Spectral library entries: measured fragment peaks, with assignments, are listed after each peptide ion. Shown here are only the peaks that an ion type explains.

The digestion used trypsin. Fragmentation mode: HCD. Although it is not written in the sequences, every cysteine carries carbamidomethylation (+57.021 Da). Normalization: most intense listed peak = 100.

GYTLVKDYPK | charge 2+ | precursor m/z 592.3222
129.100 57 [y1-H2O];
130.084 34 [y1-NH3];
136.075 47 [immonium Y];
187.142 16 [int(TL-CO)];
193.096 63 [a2];
215.137 18 [int(TL)];
221.096 17 [b2];
244.165 90 [y2];
304.128 26 [b3-H2O];
322.135 54 [b3];
389.214 19 [b7²⁺];
435.218 11 [b4];
473.272 28 [y8-H2O²⁺];
482.279 100 [y8²⁺];
510.269 10 [b9-H2O²⁺];
519.267 14 [b9²⁺];
563.809 20 [y9²⁺];
583.312 27 [p-H2O²⁺];
650.358 26 [y5];
731.423 24 [y6-H2O];
749.422 58 [y6];
777.414 34 [b7];
862.500 46 [y7];
940.469 13 [b8];
963.559 25 [y8]
Conf.: 99%